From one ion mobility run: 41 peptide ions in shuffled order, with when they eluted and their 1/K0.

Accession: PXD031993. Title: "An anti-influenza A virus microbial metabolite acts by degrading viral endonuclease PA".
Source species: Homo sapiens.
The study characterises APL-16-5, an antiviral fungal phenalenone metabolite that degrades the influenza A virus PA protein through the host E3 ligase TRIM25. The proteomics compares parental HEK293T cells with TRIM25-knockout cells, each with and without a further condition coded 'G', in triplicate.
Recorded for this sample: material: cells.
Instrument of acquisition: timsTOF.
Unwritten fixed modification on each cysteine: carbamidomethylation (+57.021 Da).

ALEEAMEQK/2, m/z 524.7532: 14.8 min, 1/K0 0.857
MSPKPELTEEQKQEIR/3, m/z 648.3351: 16.2 min, 1/K0 0.950
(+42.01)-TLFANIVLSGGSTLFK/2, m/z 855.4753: 89.4 min, 1/K0 1.179
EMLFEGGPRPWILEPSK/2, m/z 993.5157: 68.8 min, 1/K0 1.195
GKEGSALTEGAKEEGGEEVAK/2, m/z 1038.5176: 10.6 min, 1/K0 1.204
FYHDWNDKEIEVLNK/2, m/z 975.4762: 41.4 min, 1/K0 1.189
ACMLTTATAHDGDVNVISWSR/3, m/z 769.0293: 53.0 min, 1/K0 0.924
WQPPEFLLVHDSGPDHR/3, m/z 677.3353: 57.6 min, 1/K0 0.930
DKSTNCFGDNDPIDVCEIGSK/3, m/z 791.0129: 44.8 min, 1/K0 0.947
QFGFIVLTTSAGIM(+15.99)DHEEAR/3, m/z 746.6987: 66.1 min, 1/K0 1.012
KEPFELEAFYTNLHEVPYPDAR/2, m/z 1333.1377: 68.3 min, 1/K0 1.352
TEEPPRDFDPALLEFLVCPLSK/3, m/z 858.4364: 86.7 min, 1/K0 0.966
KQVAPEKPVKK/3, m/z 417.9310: 4.1 min, 1/K0 0.787
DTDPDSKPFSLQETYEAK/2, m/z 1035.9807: 38.0 min, 1/K0 1.177
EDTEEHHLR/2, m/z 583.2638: 0.1 min, 1/K0 0.892
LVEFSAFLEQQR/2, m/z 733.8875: 67.2 min, 1/K0 1.007
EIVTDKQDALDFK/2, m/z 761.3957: 33.3 min, 1/K0 1.049
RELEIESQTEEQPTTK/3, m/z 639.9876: 17.8 min, 1/K0 0.848
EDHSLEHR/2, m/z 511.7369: 4.4 min, 1/K0 0.831
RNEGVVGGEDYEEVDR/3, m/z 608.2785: 20.5 min, 1/K0 0.858
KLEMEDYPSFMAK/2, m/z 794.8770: 46.3 min, 1/K0 1.078
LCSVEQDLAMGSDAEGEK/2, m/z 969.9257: 41.4 min, 1/K0 1.139
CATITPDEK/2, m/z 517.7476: 10.5 min, 1/K0 0.854
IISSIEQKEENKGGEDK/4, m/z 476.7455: 9.3 min, 1/K0 0.812
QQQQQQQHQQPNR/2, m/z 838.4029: 0.6 min, 1/K0 1.042
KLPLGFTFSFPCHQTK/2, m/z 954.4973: 59.1 min, 1/K0 1.182
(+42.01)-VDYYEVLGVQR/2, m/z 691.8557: 75.2 min, 1/K0 1.009
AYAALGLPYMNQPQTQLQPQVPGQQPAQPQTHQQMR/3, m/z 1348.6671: 60.4 min, 1/K0 1.186
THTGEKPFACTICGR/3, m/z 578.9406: 15.6 min, 1/K0 0.839
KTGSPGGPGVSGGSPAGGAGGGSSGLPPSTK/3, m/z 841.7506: 18.2 min, 1/K0 0.956
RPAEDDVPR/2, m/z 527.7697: 7.6 min, 1/K0 0.883
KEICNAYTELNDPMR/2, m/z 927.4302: 33.8 min, 1/K0 1.130
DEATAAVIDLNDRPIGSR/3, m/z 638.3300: 44.7 min, 1/K0 0.906
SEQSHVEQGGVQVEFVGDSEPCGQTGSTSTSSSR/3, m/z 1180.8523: 34.1 min, 1/K0 1.104
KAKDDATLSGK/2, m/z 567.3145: 3.2 min, 1/K0 0.873
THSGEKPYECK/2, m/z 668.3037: 6.5 min, 1/K0 0.953
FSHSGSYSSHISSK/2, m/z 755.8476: 7.5 min, 1/K0 1.074
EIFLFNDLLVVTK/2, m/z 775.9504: 87.5 min, 1/K0 1.053
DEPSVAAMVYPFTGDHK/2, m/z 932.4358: 62.5 min, 1/K0 1.212
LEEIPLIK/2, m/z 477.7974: 51.0 min, 1/K0 0.837
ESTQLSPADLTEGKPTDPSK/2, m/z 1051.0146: 32.0 min, 1/K0 1.191